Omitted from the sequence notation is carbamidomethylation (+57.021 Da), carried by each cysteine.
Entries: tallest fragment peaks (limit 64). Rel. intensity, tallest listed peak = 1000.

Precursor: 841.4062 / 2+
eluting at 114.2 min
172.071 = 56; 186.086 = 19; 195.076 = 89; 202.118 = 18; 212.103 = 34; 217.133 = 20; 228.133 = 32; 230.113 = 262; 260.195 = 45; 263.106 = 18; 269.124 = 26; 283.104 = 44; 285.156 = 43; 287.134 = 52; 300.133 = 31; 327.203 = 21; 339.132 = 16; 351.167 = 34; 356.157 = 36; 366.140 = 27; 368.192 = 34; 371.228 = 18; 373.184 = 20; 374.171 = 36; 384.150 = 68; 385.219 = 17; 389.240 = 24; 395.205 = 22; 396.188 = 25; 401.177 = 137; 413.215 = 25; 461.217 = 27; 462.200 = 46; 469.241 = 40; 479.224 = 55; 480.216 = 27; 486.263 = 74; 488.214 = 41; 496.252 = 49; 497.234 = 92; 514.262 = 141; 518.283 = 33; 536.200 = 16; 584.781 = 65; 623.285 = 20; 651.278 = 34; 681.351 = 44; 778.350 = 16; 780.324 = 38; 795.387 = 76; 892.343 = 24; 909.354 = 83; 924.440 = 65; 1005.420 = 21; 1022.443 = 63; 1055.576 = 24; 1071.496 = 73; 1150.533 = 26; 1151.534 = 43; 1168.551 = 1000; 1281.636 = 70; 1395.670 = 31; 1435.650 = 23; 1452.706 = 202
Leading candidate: TQGNLPFENYEEIK (prob. 99%)
Modified residues: none | Calculated mass: 1680.7995 Da | Bond coverage: 11 of 13 | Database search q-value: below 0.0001 | From protein: Uncharacterized protein (aq_378, O66700) | Location: 75-88 | Taxon: Aquifex aeolicus
Fragment annotation: 172.071 GN internal; 186.086 QG internal; 202.118 a2; 212.103 b2-H2O; 228.133 NL internal; 230.113 b2; 260.195 y2; 269.124 b3-H2O; 285.156 GNL internal; 287.134 b3; 300.133 QGN internal; 371.228 y3-H2O; 373.184 a4; 374.171 PFE internal; 384.150 b4-NH3; 389.240 y3; 401.177 b4; 413.215 QGNL internal; 486.263 a5; 488.214 PFEN internal; 496.252 b5-H2O; 497.234 b5-NH3; 514.262 b5; 518.283 y4; 536.200 ENYE internal; 584.781 y9++; 651.278 PFENY internal; 681.351 y5; 778.350 y6-NH3; 780.324 PFENYE internal; 795.387 y6; 924.440 y7; 1071.496 y8; 1150.533 y9-H2O; 1151.534 y9-NH3; 1168.551 y9; 1281.636 y10; 1395.670 y11; 1452.706 y12

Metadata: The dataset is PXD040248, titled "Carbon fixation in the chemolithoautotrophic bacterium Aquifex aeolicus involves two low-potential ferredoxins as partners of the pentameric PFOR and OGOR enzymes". Sample: Aquifex aeolicus. Proteolysis was carried out with trypsin. Spectra from Q Exactive, fragmentation method HCD.